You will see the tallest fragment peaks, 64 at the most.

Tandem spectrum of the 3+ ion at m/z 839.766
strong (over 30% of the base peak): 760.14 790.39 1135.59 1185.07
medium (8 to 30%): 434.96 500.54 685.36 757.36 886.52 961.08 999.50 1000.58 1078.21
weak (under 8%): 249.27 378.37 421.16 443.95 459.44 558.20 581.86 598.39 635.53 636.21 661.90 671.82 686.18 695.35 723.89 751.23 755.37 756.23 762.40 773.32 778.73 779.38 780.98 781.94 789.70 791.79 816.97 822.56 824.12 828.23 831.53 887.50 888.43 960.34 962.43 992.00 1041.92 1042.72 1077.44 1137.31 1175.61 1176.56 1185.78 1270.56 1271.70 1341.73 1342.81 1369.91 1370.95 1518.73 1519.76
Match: [+229.1629]-EVVESLIPVFDVHPEYADVM
Conf.: 0.99
Next best: none found
Formula: C113[13C]4H178N23[15N]O35S
Calculated monoisotopic mass: 2516.2712 Da
Share of listed intensity explained: 40%
Bonds covered: 8 of 19
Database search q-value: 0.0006
Observed mass: 2516.276 Da
Specificity: one end was not made by the enzyme
Residues whose order the peaks leave open: E1-S5, P8-F10, D11-H13, P14-Y16, D18-V19
Peaks accounted for: 434.96 y4, 500.54 b7^2+, 671.82 b10^2+, 755.37 b5-18, 756.23 b5-18 isotope, 760.14 y13^2+, 773.32 b5, 824.12 y7, 886.52 b6, 887.50 b6 isotope, 999.50 b7, 1000.58 b7 isotope, 1041.92 b16^2+, 1077.44 b17^2+, 1185.07 b19^2+, 1518.73 y13, 1519.76 y13 isotope

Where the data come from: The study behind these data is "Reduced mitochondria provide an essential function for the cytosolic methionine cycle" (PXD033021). The sample was obtained from Paratrimastix pyriformis. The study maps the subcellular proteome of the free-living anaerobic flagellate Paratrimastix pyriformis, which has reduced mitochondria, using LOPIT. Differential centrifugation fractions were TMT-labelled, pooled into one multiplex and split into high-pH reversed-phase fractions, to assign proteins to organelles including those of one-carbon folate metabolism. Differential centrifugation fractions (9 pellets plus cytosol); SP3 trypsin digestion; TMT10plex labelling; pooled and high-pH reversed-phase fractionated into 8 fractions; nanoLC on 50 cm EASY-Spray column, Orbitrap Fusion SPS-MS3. Conditions of this sample: material: cells; tmt channels: differential centrifugation subcellular fractions (LOPIT). Protease used: trypsin. Setup: Orbitrap Fusion, CID. Expect fragment mass errors of up to 0.5 m/z.